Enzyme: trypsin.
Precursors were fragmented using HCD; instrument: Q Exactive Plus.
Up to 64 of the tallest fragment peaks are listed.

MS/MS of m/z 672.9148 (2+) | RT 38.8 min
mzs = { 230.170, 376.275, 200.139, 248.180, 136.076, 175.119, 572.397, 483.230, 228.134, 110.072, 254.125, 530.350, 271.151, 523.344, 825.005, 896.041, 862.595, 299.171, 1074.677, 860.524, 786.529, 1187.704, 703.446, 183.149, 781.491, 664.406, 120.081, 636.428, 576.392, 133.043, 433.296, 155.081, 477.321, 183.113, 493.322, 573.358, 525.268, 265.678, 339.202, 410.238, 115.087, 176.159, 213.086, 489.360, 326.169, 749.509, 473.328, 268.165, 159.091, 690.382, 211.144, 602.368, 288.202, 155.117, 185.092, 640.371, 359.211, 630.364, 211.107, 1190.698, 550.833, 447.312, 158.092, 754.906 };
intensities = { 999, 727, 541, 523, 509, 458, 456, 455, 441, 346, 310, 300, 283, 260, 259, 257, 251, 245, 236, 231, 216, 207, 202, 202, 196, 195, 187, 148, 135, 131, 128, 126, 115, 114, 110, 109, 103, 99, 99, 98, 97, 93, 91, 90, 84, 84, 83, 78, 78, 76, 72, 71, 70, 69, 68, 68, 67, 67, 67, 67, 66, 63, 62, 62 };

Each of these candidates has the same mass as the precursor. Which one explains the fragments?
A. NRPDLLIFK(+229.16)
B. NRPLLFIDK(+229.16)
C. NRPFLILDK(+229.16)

Answer: A
Matches among the b and y ions: 8 for A, 3 for B and 3 for C.

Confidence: confident
What each peak is:
ion	m/z
imm. F	120.081
cleaved tag	230.170
b2-NH3	254.125
b2	271.151
PDL internal	326.169
y1	376.275
b4	483.230
y2	523.344
y3	636.428
y4	749.509
y5	862.595
y7	1074.677